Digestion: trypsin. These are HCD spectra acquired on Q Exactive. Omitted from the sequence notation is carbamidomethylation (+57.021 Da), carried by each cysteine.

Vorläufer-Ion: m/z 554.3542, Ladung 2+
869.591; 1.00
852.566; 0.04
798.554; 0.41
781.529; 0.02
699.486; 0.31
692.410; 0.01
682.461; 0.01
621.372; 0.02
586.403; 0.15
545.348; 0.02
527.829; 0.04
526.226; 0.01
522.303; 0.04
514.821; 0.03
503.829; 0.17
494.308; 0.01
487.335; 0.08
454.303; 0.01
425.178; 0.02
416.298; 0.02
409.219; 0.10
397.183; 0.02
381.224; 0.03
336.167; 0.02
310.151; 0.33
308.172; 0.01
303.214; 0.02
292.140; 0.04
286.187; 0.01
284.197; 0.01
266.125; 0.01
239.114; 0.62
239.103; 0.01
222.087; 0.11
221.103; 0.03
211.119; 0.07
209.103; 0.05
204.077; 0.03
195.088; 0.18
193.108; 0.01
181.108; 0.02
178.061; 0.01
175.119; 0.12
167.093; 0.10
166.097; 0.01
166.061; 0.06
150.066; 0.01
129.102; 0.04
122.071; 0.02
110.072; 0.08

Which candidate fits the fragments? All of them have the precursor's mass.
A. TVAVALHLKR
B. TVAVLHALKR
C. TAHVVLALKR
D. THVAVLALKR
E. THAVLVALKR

Choice E, THAVLVALKR.

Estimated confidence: firm
Annotation:
175.119  y1
303.214  y2
416.298  y3
487.335  y4
586.403  y5
699.486  y6
798.554  y7
869.591  y8
503.829  y9(2+)
239.114  b2
310.151  b3
409.219  b4
522.303  b5
621.372  b6
692.410  b7
286.187  y2-NH3
682.461  y6-NH3
781.529  y7-NH3
852.566  y8-NH3
221.103  b2-H2O
292.140  b3-H2O
211.119  a2
381.224  a4
494.308  a5
545.348  parent-H2O(2+)
181.108  int. HA-CO
209.103  int. HA
284.197  int. AVL
308.172  int. HAV
110.072  immonium H